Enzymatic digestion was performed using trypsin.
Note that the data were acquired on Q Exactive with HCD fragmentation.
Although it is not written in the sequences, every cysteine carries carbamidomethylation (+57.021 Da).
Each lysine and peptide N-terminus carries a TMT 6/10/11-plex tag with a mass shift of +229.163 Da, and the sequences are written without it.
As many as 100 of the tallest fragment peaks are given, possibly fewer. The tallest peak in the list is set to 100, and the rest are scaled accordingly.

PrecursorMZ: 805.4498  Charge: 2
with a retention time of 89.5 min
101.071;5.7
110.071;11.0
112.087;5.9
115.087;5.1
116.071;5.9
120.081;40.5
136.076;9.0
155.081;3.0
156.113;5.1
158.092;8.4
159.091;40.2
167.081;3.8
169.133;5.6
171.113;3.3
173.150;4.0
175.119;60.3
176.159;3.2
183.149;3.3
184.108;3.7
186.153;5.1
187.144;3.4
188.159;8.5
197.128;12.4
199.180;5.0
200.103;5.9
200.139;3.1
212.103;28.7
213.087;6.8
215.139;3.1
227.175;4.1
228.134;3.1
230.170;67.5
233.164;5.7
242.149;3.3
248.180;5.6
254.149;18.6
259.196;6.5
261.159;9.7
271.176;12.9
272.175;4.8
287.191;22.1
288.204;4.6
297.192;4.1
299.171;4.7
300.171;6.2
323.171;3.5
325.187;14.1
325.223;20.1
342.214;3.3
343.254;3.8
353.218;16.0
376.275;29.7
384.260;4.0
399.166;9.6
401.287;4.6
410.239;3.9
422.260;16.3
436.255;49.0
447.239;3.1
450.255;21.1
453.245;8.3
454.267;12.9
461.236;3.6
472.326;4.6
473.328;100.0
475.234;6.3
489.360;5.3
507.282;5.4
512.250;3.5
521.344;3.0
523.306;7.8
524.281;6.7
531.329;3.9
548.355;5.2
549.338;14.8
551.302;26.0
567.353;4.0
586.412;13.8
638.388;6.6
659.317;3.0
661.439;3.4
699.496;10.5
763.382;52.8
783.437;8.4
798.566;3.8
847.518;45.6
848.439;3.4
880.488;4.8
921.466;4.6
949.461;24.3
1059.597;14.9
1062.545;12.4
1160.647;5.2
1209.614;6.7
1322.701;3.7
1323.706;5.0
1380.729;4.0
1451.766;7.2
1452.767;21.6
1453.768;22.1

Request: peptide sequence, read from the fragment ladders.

Neutral precursor mass: 1608.885 Da, from m/z 805.4498 at charge 2+.

Here is the y series, read from the C-terminus and starting from water plus a proton (19.018):
y1 175.119: +156.101 = R
y2 288.204: +113.085 = L/I
y3 401.287: +113.083 = L/I
y4 548.355: +147.068 = F
y5 661.439: +113.084 = L/I
y6 847.518: +186.079 = W
y8 1059.597: +212.079 = a gap that could be D + P
y9 1160.647: +101.050 = T
y10 1323.706: +163.059 = Y
Delta mass, final y ion to intact peptide (MH+): 286.19 = G with the terminal +229.16

b ions: N-terminus first, starting mass one proton (1.007):
b1 287.191: +286.184 = G with the terminal +229.16
b2 450.255: +163.064 = Y
b3 551.302: +101.047 = T
b5 763.382: +212.080 = a gap that could be D + P
b6 949.461: +186.079 = W
b7 1062.545: +113.084 = L/I
b8 1209.614: +147.069 = F
b9 1322.701: +113.087 = L/I
MH+ minus water minus the last b ion: 269.18 = a gap that could be L/I + R

From these steps alone: GYT<212.080>WLFLLR. L stands for leucine or isoleucine, which have the same mass.

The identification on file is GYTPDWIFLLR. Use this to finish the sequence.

The gap of 212.080 is PD, calculated 212.080.
Total: 1608.887 Da calculated, 1608.885 Da from the precursor.

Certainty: confident, 99%
Fragment annotation: 112.087 Imm-R-17; 120.081 Imm-F; 136.076 Imm-Y; 158.092 y1-17; 159.091 Imm-W; 175.119 y1; 230.170 whole tag; 259.196 a1; 271.176 y2-17; 287.191 b1; 288.204 y2; 384.260 y3-17; 399.166 internal PDW; 401.287 y3; 422.260 a2; 447.239 internal WIF; 450.255 b2; 512.250 internal PDWI; 523.306 a3; 531.329 y4-17; 548.355 y4; 551.302 b3; 659.317 internal PDWIF; 661.439 y5; 763.382 b5; 847.518 y6; 921.466 a6; 949.461 b6; 1059.597 y8; 1062.545 b7; 1160.647 y9; 1209.614 b8; 1322.701 b9; 1323.706 y10